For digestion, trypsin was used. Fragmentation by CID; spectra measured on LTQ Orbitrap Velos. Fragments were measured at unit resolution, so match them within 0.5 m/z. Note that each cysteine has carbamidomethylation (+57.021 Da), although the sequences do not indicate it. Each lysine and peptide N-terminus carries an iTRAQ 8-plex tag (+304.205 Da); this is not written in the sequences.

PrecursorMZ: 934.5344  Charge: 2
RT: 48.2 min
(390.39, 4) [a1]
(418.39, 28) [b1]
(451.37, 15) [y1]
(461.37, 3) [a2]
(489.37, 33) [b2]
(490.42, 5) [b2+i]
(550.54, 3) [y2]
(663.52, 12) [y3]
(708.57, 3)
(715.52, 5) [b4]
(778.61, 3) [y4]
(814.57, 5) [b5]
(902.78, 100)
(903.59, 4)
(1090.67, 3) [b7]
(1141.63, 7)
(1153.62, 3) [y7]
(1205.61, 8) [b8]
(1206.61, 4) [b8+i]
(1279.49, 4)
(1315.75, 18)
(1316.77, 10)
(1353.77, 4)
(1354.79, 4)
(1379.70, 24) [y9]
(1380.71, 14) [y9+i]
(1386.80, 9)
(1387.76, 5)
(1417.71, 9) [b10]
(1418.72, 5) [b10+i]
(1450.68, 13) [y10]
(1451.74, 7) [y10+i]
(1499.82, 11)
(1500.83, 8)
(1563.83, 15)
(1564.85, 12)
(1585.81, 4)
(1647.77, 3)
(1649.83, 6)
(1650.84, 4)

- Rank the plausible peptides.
  LAPEVM[Oxidation]EDLVK
Posterior probability: 0.99
Also possible: none found

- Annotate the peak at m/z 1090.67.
  That peak, m/z 1090.67, is b7: the first 7 residues (LAPEVME), charge 1+.

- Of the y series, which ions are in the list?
  y1, y2, y3, y4, y7, y9 and y10.

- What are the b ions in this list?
  b1, b2, b4, b5, b7, b8 and b10.